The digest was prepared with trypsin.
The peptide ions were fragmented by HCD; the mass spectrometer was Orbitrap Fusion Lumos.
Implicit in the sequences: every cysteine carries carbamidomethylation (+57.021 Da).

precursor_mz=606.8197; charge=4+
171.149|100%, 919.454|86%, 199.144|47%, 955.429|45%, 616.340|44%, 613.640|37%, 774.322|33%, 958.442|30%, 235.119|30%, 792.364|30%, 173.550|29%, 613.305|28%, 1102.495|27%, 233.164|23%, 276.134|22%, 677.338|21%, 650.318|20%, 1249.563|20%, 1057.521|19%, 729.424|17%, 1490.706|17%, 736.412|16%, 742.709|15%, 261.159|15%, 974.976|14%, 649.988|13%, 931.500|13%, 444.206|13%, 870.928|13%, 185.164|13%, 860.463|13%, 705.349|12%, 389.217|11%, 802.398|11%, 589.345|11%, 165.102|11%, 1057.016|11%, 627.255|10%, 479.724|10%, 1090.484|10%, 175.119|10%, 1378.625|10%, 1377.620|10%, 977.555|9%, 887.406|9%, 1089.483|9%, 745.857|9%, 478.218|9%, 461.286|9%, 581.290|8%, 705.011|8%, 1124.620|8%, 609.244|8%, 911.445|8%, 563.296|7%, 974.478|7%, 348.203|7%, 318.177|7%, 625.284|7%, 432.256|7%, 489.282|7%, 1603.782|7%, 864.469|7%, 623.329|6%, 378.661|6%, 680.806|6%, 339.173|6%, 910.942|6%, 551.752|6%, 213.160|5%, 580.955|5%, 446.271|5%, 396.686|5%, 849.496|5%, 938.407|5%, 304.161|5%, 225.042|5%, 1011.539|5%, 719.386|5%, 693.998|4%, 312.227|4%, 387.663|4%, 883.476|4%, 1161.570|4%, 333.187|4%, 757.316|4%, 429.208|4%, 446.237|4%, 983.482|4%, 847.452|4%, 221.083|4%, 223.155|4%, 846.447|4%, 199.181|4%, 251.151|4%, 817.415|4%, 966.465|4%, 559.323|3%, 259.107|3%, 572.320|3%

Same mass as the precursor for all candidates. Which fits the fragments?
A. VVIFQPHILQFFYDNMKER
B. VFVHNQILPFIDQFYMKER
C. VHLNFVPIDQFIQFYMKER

A, i.e. VVIFQPHILQFFYDNMKER. Ion matches (b and y): 29 for A, 5 for B and 5 for C.

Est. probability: 0.99
Assigned peaks: 171.149 = a2, 175.119 = y1, 185.164 = int. VI-CO, 199.144 = b2, 213.160 = int. VI, 223.155 = int. HI-CO, 233.164 = int. IF-CO, 235.119 = int. PH, 251.151 = int. HI, 261.159 = int. IF, 276.134 = int. FQ, 304.161 = y2, 312.227 = b3, 339.173 = y5^2, 348.203 = int. PHI, 389.217 = int. IFQ, 396.686 = y6^2, 432.256 = y3, 461.286 = int. PHIL, 478.218 = y7^2, 551.752 = y8^2, 563.296 = y4, 580.955 = y13^3, 581.290 = y13^3 isotope, 589.345 = int. PHILQ, 613.305 = y14^3, 613.640 = y14^3 isotope, 625.284 = y9^2, 677.338 = y5, 680.806 = y10-NH3^2, 705.011 = y16^3, 705.349 = y16^3 isotope, 736.412 = int. PHILQF, 742.709 = y17^3, 745.857 = y11^2, 792.364 = y6, 802.398 = y12^2, 870.928 = y13^2, 910.942 = y14-NH3^2, 911.445 = y14-NH3^2 isotope, 919.454 = y14^2, 938.407 = y7-NH3, 955.429 = y7, 974.478 = y15-H2O^2, 974.976 = y15-NH3^2, 983.482 = y15^2, 1057.016 = y16^2, 1057.521 = y16^2 isotope, 1102.495 = y8, 1249.563 = y9, 1377.620 = y10, 1378.625 = y10 isotope, 1490.706 = y11, 1603.782 = y12
Looks chimeric with: HGMEATFLAMLGLQGNK/3 at m/z 606.64, with 318.177 = y3, 446.237 = y4, 559.323 = y5, 616.340 = y6, 627.255 = b6, 729.424 = y7, 774.322 = b7, 860.463 = y8, 887.406 = b8, 931.500 = y9, 958.442 = b9, 1089.483 = b10